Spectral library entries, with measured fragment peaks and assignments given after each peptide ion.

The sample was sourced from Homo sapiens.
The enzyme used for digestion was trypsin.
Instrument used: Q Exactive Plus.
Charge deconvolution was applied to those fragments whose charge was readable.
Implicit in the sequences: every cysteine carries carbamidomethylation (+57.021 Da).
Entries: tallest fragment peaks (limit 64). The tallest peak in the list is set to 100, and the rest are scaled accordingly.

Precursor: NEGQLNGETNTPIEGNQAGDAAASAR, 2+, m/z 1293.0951
102.951; 4.58 | 122.237; 4.54 |
134.858; 5.44 | 137.586; 5.04 |
158.700; 23.28 | 175.119; 15.08 "y1" |
197.284; 4.88 | 210.987; 4.98 |
275.969; 4.50 | 280.860; 5.34 |
323.665; 6.23 | 333.187; 42.55 "y3" |
345.192; 4.46 | 404.224; 23.18 "y4" |
409.614; 6.97 | 429.172; 15.66 "b4" |
515.209; 5.98 | 535.045; 8.64 |
542.248; 6.06 "b5" | 546.300; 14.64 "y6" |
634.834; 18.85 | 718.343; 31.84 "y8" |
781.450; 5.42 | 789.383; 18.54 "y9" |
842.361; 10.11 "b8" | 1088.496; 29.54 "y12" |
1100.763; 5.57 | 1141.461; 10.72 "b11-NH3" |
1158.484; 12.43 "b11" | 1172.026; 11.93 |
1217.528; 43.75 "y13" | 1276.066; 6.59 |
1285.072; 22.24 | 1427.682; 100.00 "y15" |
1528.708; 15.77 "y16" | 1630.885; 6.01 |
1642.744; 8.60 | 1865.143; 5.94 |
2567.099; 35.47 | 2585.130; 93.99
Confidence: firm

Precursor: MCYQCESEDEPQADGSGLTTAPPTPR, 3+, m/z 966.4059
101.375; 1.47 | 115.087; 1.92 |
124.505; 1.80 | 129.103; 1.61 |
158.763; 3.22 | 226.118; 6.15 "int PQ" |
258.144; 8.86 "int SGL" | 272.172; 1.91 "y2" |
284.166; 4.65 "y5++" | 292.078; 4.93 "b2" |
323.786; 1.99 | 368.062; 1.86 |
409.796; 3.33 | 412.182; 6.99 "int PQAD" |
442.756; 1.85 | 471.316; 1.87 |
535.253; 2.01 | 543.237; 1.92 |
567.324; 100.00 "y5" | 583.200; 5.21 "b4" |
634.980; 1.63 | 635.084; 2.08 |
638.358; 13.72 "y6" | 639.166; 1.62 |
673.260; 1.98 | 726.345; 3.27 |
739.403; 13.96 "y7" | 774.887; 4.24 "y16-NH3++" |
840.455; 19.54 "y8" | 841.447; 4.19 |
872.278; 3.88 "b6" | 953.541; 2.71 "y9" |
960.447; 2.29 | 1010.548; 5.27 |
1073.430; 1.96 | 1150.580; 2.45 |
1154.615; 3.76 "y12" | 1269.631; 4.39 "y13" |
1315.372; 2.25 | 1332.425; 14.21 "b10" |
1333.407; 8.45 | 1565.789; 25.95 "y16" |
1903.549; 2.08 | 2495.562; 2.25 |
2639.185; 8.27 | 2896.337; 73.93
Confidence: firm